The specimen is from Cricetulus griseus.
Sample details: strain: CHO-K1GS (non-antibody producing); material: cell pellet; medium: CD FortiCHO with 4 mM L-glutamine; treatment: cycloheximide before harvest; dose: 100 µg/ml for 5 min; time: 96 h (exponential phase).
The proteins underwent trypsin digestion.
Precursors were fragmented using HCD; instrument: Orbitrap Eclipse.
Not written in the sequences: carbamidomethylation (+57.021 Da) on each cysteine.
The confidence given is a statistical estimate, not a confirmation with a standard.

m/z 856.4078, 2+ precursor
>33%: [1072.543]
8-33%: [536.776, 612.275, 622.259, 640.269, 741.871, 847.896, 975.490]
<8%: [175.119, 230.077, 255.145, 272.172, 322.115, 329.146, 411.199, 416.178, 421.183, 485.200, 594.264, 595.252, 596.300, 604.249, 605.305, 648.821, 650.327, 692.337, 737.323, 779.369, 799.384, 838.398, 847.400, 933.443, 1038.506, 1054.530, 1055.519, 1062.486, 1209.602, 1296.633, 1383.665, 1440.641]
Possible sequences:
* NDVSSHPPVEGSYAPR | near certain
PTMs: none
Theoretical neutral mass: 1710.7962 Da
Mass error: +2.9 ppm
Bonds covered: 11 of 15
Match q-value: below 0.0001
Measured neutral mass: 1710.801 Da
Residues whose order the peaks leave open: P8-V9, G11-A14
Peak annotations:
175.12  y1
272.17  y2
650.33  y6
779.37  y7
975.49  y9
1072.54  y10
536.78  y10(2+)
1209.60  y11
605.31  y11(2+)
1296.63  y12
648.82  y12(2+)
1383.67  y13
692.34  y13(2+)
741.87  y14(2+)
799.38  y15(2+)
230.08  b2
329.15  b3
416.18  b4
640.27  b6
737.32  b7
933.44  b9
1062.49  b10
1440.64  b14
255.15  y2-NH3
1054.53  y10-H2O
1055.52  y10-NH3
596.30  y11-H2O(2+)
485.20  b5-H2O
622.26  b6-H2O
612.28  a6
847.40  precursor-H2O(2+)
847.90  precursor-NH3(2+)
411.20  int. VSSH